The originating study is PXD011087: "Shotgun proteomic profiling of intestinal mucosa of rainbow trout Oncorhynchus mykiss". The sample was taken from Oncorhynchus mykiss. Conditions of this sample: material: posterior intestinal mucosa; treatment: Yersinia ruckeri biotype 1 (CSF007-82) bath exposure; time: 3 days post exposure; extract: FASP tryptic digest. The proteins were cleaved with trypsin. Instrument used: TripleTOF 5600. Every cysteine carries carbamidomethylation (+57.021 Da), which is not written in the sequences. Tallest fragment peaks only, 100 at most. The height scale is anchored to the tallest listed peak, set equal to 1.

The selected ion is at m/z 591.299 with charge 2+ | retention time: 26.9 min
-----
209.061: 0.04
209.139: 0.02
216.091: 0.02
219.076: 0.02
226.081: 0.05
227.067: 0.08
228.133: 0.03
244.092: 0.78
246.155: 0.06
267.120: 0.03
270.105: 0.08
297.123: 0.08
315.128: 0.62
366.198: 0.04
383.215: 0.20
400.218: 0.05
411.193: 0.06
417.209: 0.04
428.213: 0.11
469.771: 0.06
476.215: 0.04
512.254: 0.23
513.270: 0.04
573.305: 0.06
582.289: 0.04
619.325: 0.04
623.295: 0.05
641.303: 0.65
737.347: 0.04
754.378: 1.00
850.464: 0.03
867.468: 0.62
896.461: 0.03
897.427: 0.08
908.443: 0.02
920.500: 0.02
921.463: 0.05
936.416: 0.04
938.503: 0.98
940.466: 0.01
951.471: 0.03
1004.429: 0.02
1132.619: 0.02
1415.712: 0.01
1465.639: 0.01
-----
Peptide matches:
1) DQALIEEHAR - 99%
Modified residues: none
Share of listed intensity explained: 87%
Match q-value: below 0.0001
Stretches of unproven order: D1-Q2, A9-R10
Ions assigned:
* 226.081 = b2-H2O
* 227.067 = b2-NH3
* 244.092 = b2
* 246.155 = y2
* 297.123 = b3-H2O
* 315.128 = b3
* 383.215 = y3
* 400.218 = a4
* 411.193 = b4-NH3
* 428.213 = b4
* 512.254 = y4
* 582.289 = precursor-H2O 2+
* 623.295 = y5-H2O
* 641.303 = y5
* 737.347 = y6-NH3
* 754.378 = y6
* 867.468 = y7
* 920.500 = y8-H2O
* 921.463 = y8-NH3
* 938.503 = y8